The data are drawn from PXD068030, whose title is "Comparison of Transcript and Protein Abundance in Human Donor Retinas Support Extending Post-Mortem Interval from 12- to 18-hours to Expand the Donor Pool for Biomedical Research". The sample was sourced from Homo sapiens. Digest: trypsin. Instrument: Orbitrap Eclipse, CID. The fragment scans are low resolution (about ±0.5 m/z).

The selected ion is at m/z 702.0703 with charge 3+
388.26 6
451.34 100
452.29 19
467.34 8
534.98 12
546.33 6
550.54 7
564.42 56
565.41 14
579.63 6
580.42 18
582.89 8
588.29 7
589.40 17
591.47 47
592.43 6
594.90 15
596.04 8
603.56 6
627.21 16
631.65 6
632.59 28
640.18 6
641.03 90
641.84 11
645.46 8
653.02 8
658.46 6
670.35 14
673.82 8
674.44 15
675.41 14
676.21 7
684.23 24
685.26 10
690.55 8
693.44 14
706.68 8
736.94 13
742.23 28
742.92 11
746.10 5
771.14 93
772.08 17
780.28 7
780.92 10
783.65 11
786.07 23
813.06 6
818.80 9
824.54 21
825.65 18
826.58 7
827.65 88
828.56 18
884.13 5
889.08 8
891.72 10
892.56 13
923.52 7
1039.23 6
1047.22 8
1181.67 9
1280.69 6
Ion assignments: 451.34 y1, 771.14 b12²⁺, 641.03 b10²⁺, 827.65 b13²⁺, 564.42 y2, 591.47 b9²⁺, 632.59 y8²⁺, 824.54 y4, 452.29 y1 iso1, 565.41 y2 iso1, 693.44 y3, 534.98 b8²⁺, 1181.67 b9, 923.52 y5, 1280.69 b10, 546.33 y2-H2O
What it could be: {"[+304.2071]-GSTSGFLNIVMELK[+304.2071]": 0.99}
Elemental formula: C82[13C]14H160N18[15N]4O27S; Calculated mass: 2103.1895 Da; Share of listed intensity explained: 54%; Protein: Chromodomain-helicase-DNA-binding protein 2 (CHD2, O14647); Organism: Homo sapiens; Residues whose order the peaks leave open: G1-F6, L7-N8